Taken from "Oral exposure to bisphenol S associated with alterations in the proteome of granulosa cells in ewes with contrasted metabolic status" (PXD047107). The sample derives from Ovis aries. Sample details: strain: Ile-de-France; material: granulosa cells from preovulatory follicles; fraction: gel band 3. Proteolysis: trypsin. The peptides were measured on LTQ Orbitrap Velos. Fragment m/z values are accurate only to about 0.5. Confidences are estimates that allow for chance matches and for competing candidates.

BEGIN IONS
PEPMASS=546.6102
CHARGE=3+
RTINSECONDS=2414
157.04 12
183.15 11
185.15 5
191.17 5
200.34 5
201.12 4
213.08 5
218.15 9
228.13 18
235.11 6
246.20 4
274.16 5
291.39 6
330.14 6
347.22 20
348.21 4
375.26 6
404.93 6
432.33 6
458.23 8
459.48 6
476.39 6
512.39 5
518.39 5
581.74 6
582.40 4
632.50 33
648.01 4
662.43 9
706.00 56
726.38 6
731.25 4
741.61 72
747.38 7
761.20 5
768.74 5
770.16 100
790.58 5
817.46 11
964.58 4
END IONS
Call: VGAFTVVC(pam)KDAEEAK (confidence 0.85) / something unlisted (confidence 0.15)
Modifications: propionamide on C8
Error: -2.6 ppm
Explained intensity: 71%
Bonds covered: 10 of 14
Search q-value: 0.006
Protein match: Glutamic-oxaloacetic transaminase 2 (GOT2, A0AC11BLC2)
Location: 288-302
Organism: Ovis aries
Labelled peaks:
770.16  y14++
741.61  y13++
706.00  y12++
632.50  y11++
347.22  y3
228.13  b3
157.04  b2
218.15  y2
662.43  y6
375.26  b4
330.14  y3-NH3
274.16  y5++
790.58  y7
964.58  y8